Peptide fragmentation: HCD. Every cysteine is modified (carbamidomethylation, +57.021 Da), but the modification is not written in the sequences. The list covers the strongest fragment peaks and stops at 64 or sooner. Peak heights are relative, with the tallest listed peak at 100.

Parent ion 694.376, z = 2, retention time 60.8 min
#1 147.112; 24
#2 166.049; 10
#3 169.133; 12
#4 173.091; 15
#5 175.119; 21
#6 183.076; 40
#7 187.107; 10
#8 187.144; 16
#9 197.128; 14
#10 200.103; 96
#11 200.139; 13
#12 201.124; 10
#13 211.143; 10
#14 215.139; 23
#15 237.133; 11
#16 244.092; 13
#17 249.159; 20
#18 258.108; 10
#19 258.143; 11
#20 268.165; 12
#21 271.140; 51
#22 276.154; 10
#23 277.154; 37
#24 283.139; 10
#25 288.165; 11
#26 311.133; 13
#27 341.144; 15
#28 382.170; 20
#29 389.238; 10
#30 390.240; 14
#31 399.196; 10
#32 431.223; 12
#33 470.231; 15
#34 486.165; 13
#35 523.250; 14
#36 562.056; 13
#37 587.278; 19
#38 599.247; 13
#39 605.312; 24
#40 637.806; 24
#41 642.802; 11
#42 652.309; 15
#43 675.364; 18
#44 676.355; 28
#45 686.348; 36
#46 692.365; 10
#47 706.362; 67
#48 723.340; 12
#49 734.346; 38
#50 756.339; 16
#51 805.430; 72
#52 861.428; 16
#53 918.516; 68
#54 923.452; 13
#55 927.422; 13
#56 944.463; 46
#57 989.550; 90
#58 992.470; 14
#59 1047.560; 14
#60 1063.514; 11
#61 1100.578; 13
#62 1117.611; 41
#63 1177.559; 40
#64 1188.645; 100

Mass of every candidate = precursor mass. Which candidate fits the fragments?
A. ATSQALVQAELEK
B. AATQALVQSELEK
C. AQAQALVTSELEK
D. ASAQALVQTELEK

Final answer: C, AQAQALVTSELEK. Ion types: b and y; matched: 4 for A, 4 for B, 14 for C and 3 for D.

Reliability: confident
Ion assignments: 147.11 -> y1, 183.08 -> b2-17, 200.10 -> b2, 201.12 -> internal VT, 258.14 -> y2-18, 271.14 -> b3, 276.15 -> y2, 382.17 -> b4-17, 389.24 -> y3, 399.20 -> b4, 470.23 -> b5, 605.31 -> y5, 706.36 -> y6, 805.43 -> y7, 918.52 -> y8, 989.55 -> y9, 1100.58 -> y10-17, 1117.61 -> y10, 1188.65 -> y11